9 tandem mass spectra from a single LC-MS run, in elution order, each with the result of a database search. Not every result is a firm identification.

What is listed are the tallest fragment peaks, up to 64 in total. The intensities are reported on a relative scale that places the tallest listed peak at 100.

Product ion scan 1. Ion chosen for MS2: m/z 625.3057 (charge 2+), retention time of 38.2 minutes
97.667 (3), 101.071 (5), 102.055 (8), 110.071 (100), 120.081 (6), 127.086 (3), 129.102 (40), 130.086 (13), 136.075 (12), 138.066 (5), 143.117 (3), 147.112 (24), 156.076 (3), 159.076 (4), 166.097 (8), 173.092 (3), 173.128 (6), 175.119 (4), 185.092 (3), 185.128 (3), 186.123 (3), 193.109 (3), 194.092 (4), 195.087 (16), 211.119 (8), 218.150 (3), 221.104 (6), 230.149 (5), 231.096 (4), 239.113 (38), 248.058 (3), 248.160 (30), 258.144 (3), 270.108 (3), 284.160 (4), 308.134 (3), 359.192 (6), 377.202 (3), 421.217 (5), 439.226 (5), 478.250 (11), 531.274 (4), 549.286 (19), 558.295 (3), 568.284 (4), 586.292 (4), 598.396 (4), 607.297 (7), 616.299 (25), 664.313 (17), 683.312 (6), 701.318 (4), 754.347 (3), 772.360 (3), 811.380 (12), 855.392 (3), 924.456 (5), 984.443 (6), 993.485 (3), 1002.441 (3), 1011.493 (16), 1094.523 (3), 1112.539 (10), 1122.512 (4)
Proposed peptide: HTSIFDATETK
P(correct): 0.99
Modified residues: none; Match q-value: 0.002; Neutral mass: 1248.597 Da; Stretches of unproven order: none
Peak labels:
y(1)	147.112
y(2)	248.160
y(3)	377.202
y(4)	478.250
y(5)	549.286
y(6)	664.313
y(7)	811.380
y(8)	924.456
y(9)	1011.493
y(10)	1112.539
b(2)	239.113
b(4)	439.226
b(5)	586.292
b(6)	701.318
b(7)	772.360
b(9)	1002.441
y(1)-H2O	129.102
y(1)-NH3	130.086
y(2)-H2O	230.149
y(3)-H2O	359.192
y(5)-H2O	531.274
y(9)-H2O	993.485
y(10)-H2O	1094.523
b(2)-H2O	221.104
b(3)-H2O	308.134
b(4)-H2O	421.217
b(5)-H2O	568.284
b(6)-H2O	683.312
b(7)-H2O	754.347
b(8)-H2O	855.392
b(9)-H2O	984.443
a(2)	211.119
p-H2O++	616.299
int. AT	173.092
int. TE	231.096
imm. E	102.055
imm. H	110.071
imm. F	120.081

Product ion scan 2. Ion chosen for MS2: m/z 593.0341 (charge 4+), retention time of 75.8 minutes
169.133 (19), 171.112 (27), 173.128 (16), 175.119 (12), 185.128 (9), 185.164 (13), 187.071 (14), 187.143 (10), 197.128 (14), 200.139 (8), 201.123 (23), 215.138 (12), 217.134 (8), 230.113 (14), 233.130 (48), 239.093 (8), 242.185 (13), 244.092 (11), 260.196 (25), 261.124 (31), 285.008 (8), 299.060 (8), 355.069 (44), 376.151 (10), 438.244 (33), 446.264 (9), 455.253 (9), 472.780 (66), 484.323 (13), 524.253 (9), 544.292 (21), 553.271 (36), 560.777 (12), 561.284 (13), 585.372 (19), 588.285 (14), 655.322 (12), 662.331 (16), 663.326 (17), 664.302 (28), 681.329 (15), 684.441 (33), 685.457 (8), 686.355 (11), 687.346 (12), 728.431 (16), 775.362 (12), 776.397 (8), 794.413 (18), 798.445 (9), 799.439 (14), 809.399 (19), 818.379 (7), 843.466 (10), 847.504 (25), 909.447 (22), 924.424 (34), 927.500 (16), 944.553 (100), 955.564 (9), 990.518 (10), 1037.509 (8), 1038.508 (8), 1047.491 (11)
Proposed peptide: GLMTTIHAYTQDQN[+0.9840]LQDGPHK
P(correct): 0.75
Next best: GLMTTIHAYTQDQ[+0.9840]NLQDGPHK - 0.05
Neutral mass: 2368.107 Da
Peak labels (first sequence):
y(4)	438.244
y(5)	553.271
y(6)	681.329
y(7)	794.413
y(8)	909.447
b(2)	171.112
y(6)-NH3	664.302
y(7)-H2O	776.397

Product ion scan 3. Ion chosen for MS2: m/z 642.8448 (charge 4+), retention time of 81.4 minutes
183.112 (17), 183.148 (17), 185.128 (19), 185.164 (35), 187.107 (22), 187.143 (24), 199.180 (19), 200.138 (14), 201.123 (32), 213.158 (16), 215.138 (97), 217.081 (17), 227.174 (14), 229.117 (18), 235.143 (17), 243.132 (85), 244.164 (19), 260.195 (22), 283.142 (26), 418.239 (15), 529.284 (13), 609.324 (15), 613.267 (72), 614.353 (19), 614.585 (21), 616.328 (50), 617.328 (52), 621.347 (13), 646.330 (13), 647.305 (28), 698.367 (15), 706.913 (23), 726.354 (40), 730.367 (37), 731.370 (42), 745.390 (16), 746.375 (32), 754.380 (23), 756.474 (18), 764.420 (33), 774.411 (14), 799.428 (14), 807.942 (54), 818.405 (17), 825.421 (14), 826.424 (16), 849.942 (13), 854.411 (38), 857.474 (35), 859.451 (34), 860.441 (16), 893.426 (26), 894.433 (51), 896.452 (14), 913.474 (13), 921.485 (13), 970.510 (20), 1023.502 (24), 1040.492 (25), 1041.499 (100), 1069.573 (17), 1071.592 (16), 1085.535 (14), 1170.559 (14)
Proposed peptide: HFEAAGLQVSDGKVTRDGQPLTLK selected as M+1
P(correct): 0.90
Modified residues: none; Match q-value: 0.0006; Neutral mass: 2567.350 Da (M+1 peak); Stretches of unproven order: H1-G6, G12-K13, V14-T22, L23-K24
Peak labels:
y(2)	260.195
y(11)++	614.353
y(13)++	706.913
y(14)++	764.420
y(15)++	807.942
y(16)++	857.474
b(6)	613.267
b(7)	726.354
b(8)	854.411
y(15)-NH3++	799.428

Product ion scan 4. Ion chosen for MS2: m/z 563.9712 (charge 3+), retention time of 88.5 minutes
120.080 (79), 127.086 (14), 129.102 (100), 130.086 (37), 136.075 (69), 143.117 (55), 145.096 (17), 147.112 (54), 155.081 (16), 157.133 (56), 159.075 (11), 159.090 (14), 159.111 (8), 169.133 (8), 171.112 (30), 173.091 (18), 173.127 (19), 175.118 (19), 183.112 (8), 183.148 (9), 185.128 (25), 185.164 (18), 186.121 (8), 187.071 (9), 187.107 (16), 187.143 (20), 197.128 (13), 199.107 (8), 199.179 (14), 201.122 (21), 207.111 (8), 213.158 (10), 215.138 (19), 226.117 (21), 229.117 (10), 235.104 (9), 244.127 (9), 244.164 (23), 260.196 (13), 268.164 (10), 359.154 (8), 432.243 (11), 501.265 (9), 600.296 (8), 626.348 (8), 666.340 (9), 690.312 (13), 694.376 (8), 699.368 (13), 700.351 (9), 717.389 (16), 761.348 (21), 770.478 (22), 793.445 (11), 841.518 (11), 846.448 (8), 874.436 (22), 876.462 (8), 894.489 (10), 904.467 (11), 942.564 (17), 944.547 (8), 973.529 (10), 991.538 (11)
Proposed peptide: AVDKN[+0.9840]AVPTGTDLFLK
P(correct): 0.85
Modified residues: deamidation on N5; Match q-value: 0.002; Neutral mass: 1688.892 Da; Stretches of unproven order: A1-V2, D3-A6, G10-F14
Peak labels:
y(1)	147.112
y(2)	260.196
y(7)	793.445
y(8)	894.489
y(9)	991.538
b(2)	171.112
b(6)	600.296
b(7)	699.368
y(1)-H2O	129.102
y(1)-NH3	130.086
y(9)-H2O	973.529
y(13)-NH3++	694.376
b(4)-NH3++	199.107
a(2)	143.117
int. AVP	268.164
int. DKN[+0.9840]	359.154
imm. F	120.080

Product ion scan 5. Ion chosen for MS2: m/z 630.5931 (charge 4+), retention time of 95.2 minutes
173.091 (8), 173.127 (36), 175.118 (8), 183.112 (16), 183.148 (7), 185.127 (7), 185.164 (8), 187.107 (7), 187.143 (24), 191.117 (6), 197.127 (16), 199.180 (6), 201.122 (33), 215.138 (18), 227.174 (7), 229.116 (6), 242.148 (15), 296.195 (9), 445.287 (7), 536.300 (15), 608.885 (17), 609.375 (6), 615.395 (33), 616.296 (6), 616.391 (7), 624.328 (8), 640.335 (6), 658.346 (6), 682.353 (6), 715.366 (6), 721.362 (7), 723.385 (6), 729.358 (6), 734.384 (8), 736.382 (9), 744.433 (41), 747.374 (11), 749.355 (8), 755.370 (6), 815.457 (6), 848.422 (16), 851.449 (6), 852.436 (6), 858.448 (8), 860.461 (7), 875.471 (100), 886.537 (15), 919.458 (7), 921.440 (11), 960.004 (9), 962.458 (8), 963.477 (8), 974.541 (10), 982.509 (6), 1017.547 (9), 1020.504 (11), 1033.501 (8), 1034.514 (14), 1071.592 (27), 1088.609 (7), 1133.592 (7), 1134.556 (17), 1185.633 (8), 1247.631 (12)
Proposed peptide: VTLTANPSHLEAVNPVMEGIARAK selected as M+1
P(correct): 0.90
Modified residues: none; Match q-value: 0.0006; Neutral mass: 2518.343 Da (M+1 peak); Stretches of unproven order: V1-T2, L3-N6, P7-V13, G19-I20, A21-K24
Peak labels:
y(4)	445.287
y(6)	615.395
y(7)	744.433
y(8)	875.471
y(9)	974.541
y(10)	1071.592
y(10)++	536.300
y(11)	1185.633
y(18)++	960.004
y(18)+++	640.335
b(2)	201.122
y(8)-NH3	858.448
y(14)-NH3++	734.384
b(2)-H2O	183.112
b(3)-H2O	296.195
b(13)-H2O++	658.346
b(14)-H2O++	715.366
a(2)	173.127
int. TA	173.091
int. IA	185.127
int. TL-CO	187.143
int. PV	197.127
int. TL	215.138
int. GIA	242.148

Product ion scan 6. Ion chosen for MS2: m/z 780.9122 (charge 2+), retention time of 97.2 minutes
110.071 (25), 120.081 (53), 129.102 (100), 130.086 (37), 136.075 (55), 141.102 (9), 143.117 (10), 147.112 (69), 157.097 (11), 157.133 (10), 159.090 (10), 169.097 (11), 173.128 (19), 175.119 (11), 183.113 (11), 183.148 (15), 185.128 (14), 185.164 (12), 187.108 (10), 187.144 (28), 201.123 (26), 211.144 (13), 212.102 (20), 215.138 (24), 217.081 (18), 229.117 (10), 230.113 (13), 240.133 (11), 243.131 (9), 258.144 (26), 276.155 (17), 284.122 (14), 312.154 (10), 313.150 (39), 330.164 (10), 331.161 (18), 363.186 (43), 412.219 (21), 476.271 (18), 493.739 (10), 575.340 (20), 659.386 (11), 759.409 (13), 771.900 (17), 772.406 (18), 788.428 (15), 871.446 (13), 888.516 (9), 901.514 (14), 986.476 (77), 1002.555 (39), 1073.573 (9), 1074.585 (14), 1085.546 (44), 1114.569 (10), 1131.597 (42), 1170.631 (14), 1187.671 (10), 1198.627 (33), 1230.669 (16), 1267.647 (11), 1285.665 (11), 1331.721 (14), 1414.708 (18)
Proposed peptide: TIQ[+0.9840]REIEDVLSEK
P(correct): 0.95
Modified residues: deamidation on Q3; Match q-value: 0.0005; Neutral mass: 1559.810 Da; Stretches of unproven order: T1-I2, Q3-E7
Peak labels:
y(1)	147.112
y(2)	276.155
y(3)	363.186
y(4)	476.271
y(5)	575.340
b(2)	215.138
b(7)	871.446
b(8)	986.476
b(8)++	493.739
b(9)	1085.546
b(10)	1198.627
b(11)	1285.665
b(12)	1414.708
y(1)-H2O	129.102
y(1)-NH3	130.086
y(2)-H2O	258.144
b(11)-H2O	1267.647
a(2)	187.144
a(10)	1170.631
p-H2O++	771.900
int. LSE-H2O	312.154
int. LSE	330.164
p-H2O++ isotope	772.406

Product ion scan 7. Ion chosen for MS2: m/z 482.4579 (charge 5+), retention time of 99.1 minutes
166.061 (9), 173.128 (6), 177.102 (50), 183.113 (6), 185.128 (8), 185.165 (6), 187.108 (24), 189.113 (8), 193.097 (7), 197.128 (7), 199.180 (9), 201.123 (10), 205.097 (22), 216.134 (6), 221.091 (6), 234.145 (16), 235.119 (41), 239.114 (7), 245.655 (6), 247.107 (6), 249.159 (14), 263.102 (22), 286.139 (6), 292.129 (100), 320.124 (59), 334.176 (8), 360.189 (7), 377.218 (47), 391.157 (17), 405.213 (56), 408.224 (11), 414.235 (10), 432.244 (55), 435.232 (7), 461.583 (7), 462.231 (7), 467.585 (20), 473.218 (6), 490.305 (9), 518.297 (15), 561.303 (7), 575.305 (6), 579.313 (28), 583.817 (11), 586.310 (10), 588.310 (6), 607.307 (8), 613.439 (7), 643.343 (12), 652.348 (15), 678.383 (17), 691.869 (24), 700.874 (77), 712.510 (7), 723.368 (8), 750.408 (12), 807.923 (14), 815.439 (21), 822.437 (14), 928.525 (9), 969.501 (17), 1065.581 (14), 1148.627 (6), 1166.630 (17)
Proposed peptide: AGYIIAGFDVPHTHIHVFPTSK selected as M+1
P(correct): 0.99
Modified residues: none; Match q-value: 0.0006; Neutral mass: 2407.253 Da (M+1 peak); Stretches of unproven order: A1-Y3, A6-F8, P19-T20, S21-K22
Peak labels:
y(2)	234.145
y(4)	432.244
y(5)	579.313
y(6)	678.383
y(7)	815.439
y(7)++	408.224
y(8)	928.525
y(9)	1065.581
y(10)	1166.630
y(10)++	583.817
y(11)++	652.348
y(11)+++	435.232
y(12)++	700.874
y(12)+++	467.585
y(13)++	750.408
y(14)++	807.923
b(3)	292.129
b(4)	405.213
b(5)	518.297
y(2)-H2O	216.134
y(4)-H2O	414.235
y(5)-H2O	561.303
y(10)-H2O	1148.627
y(10)-NH3++	575.305
y(11)-H2O++	643.343
y(12)-H2O++	691.869
a(4)	377.218
a(5)	490.305
int. GF-CO	177.102
int. IA	185.128
int. GY-CO	193.097
int. VP	197.128
int. GF	205.097
int. GY	221.091
int. PH	235.119
int. HT	239.114
int. FD	263.102
int. PTS	286.139
int. GFD	320.124
int. GYI	334.176
int. AGFD	391.157
int. PHTHI	586.310
int. PHTHIH	723.368

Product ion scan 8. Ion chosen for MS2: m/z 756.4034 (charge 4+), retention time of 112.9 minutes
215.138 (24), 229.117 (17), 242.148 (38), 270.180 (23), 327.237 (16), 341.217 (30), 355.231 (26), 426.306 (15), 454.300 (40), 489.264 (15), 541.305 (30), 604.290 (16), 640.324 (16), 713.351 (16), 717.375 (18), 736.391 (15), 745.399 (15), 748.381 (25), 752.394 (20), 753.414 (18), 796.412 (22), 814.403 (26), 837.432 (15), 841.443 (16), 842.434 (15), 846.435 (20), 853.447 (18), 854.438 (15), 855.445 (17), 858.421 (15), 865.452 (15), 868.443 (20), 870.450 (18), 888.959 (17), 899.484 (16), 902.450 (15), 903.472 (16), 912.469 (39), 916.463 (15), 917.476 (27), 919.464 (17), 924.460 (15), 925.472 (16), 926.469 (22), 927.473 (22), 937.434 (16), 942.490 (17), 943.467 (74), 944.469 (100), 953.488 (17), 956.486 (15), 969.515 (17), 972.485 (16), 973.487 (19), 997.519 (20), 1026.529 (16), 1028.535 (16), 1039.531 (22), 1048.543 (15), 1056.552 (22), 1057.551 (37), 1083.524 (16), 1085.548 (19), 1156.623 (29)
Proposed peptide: RGIVDPWEAVRTDITNLGTITGHSDVAK selected as M+1
P(correct): 0.90
Modified residues: none; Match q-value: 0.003; Neutral mass: 3021.584 Da (M+1 peak); Stretches of unproven order: R1-D5, P6-E8, A9-D13, I14-T15, G22-D25, V26-K28
Peak labels:
y(7)	713.351
y(8)	814.403
y(9)	927.473
y(10)	1028.535
y(11)	1085.548
b(5)	541.305
b(8)	953.488
b(13)++	748.381
b(15)++	855.445
b(16)++	912.469
b(18)++	997.519
b(25)+++	902.450
y(20)-NH3++	1026.529
b(14)-NH3++	796.412
b(15)-H2O++	846.435
b(16)-H2O++	903.472
b(19)-NH3++	1039.531
int. GIV	270.180

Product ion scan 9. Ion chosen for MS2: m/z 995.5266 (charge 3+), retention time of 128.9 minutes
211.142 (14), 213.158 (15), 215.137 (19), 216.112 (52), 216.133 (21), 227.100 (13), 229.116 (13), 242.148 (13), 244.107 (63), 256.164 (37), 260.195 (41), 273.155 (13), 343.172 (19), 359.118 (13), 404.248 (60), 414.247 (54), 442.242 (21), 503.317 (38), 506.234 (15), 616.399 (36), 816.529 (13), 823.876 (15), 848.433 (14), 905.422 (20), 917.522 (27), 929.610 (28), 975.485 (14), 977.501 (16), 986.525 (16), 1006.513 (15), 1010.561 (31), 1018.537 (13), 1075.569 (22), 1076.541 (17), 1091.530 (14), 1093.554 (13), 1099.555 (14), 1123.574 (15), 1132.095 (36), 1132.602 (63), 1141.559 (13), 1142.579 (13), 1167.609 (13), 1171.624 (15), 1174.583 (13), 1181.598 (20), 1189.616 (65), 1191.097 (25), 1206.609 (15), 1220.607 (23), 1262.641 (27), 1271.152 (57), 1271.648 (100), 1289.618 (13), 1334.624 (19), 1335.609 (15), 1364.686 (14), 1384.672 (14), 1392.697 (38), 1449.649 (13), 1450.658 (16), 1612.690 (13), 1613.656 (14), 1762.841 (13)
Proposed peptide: VVGWYDNEWGYSNRLVDLTVLVGSKL selected as M+2
P(correct): 0.90
Modified residues: none; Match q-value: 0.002; Neutral mass: 2983.558 Da (M+2 peak); Stretches of unproven order: N7-E8, G10-D17, L18-V20, G23-S24, K25-L26
Peak labels:
y(2)	260.195
y(4)	404.248
y(5)	503.317
y(6)	616.399
y(9)	929.610
y(17)++	917.522
y(18)++	1010.561
y(20)++	1132.095
y(21)++	1189.616
y(22)++	1271.152
y(24)++	1392.697
b(3)	256.164
b(4)	442.242
y(22)-NH3++	1262.641
a(4)	414.247
int. GSK	273.155
int. VGW	343.172
int. DNE	359.118
int. VGWY	506.234
y(20)++ isotope	1132.602
y(22)++ isotope	1271.648

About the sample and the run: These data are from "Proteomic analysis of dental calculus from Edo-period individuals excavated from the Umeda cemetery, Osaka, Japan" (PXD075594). Experimental condition: organism: Homo sapiens; material: dental calculus (archaeological). Peptides were produced with trypsin as the protease. MS2 spectra: HCD, acquired on Q Exactive Plus.